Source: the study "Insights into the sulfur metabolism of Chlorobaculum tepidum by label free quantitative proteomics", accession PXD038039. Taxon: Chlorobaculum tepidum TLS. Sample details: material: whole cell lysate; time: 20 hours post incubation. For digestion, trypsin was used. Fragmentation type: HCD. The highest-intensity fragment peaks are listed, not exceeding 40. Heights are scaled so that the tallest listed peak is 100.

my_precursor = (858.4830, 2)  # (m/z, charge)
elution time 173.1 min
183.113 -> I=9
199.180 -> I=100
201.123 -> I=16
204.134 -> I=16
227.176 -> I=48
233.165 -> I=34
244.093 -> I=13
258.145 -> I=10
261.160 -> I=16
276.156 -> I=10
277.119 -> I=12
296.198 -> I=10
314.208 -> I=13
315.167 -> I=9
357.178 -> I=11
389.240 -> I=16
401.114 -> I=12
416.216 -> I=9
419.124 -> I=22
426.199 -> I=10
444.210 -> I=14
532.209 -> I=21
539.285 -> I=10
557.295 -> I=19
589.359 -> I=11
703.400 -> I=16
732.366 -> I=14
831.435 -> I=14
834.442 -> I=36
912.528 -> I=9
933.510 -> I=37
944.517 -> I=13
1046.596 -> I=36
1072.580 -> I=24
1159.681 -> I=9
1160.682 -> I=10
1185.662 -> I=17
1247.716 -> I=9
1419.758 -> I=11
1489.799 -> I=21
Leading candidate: LIAGDSLLVMNSLLEK - 0.99
Modified residues: none
Molecular formula: C76H134N18O24S
Precursor error: -1.4 ppm
Backbone bonds with an ion: 9 of 15
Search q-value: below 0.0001
From protein: site-specific DNA-methyltransferase (adenine-specific) (CT1729, Q8KBQ5)
Location: 142-157
Protein's organism: Chlorobaculum tepidum
Observed mass: 1714.951 Da
Stretches of unproven order: A3-S6, S12-L13, E15-K16
Matched peaks: y2 at 276.156, y3 at 389.240, y5 at 589.359, y6 at 703.400, y7 at 834.442, y8 at 933.510, y9 at 1046.596, y10 at 1159.681, y14 at 1489.799, b2 at 227.176, b6 at 557.295, y2-H2O at 258.145, b6-H2O at 539.285, a2 at 199.180, internal SL-H2O at 183.113, internal SL at 201.123, internal AGD at 244.093, internal SLL-H2O at 296.198, internal SLL at 314.208, internal NSL at 315.167, internal IAGD at 357.178, y10 13C at 1160.682